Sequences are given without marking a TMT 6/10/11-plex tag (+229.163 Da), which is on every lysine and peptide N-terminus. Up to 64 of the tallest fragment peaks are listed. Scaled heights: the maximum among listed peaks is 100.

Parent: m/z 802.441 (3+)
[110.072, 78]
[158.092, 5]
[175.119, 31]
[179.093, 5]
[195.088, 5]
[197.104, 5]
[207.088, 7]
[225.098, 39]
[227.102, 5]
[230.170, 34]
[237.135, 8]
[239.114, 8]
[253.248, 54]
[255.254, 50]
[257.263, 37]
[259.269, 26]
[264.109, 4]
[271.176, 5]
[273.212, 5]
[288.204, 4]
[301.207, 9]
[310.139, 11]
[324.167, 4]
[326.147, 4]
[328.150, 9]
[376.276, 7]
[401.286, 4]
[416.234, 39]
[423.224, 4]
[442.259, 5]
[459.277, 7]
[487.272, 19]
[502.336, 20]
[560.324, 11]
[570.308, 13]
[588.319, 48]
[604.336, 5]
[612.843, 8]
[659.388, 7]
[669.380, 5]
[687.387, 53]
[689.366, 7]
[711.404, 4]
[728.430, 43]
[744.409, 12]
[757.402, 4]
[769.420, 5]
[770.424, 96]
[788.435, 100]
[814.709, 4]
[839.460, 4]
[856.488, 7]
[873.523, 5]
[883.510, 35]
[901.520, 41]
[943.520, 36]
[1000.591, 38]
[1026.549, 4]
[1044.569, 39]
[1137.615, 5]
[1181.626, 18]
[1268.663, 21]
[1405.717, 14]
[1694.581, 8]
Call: ADATVTIVHSHTSQPETIIR - near certain, 99%
Mods: only the fixed ones
Molecular formula: C101[13C]4H174N29[15N]O34
Monoisotopic mass: 2404.2913 Da
Explained intensity: 80%
Backbone bonds with an ion: 18 of 19
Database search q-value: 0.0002
Measured neutral mass: 2404.301 Da
Assigned peaks: 175.12 y1, 288.20 y2, 401.29 y3, 502.34 y4, 728.43 y6, 856.49 y7, 943.52 y8, 1044.57 y9, 1181.63 y10, 1268.66 y11, 1405.72 y12, 301.21 b1, 416.23 b2, 487.27 b3, 588.32 b4, 687.39 b5, 788.44 b6, 901.52 b7, 1000.59 b8, 612.84 b10(2+), 158.09 y1-NH3, 271.18 y2-NH3, 711.40 y6-NH3, 839.46 y7-NH3, 1026.55 y9-H2O, 570.31 b4-H2O, 669.38 b5-H2O, 770.42 b6-H2O, 883.51 b7-H2O, 560.32 b9-H2O(2+), 273.21 a1, 459.28 a3, 659.39 a5, 873.52 a7, 197.10 HS-CO internal, 207.09 HS-H2O internal, 225.10 HS internal, 227.10 PE internal, 237.14 VH internal, 239.11 HT internal, 310.14 PET-H2O internal, 324.17 VHS internal, 326.15 SHT internal, 328.15 PET internal, 110.07 imm H, 230.17 whole tag

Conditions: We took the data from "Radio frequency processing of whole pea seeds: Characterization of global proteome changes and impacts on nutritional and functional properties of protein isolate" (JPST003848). The material is from Lathyrus oleraceus subsp. oleraceus. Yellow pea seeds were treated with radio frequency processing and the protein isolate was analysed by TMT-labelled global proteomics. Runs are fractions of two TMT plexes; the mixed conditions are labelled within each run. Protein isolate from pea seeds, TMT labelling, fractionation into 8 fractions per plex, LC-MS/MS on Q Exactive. Digestion: trypsin. Recorded on Q Exactive.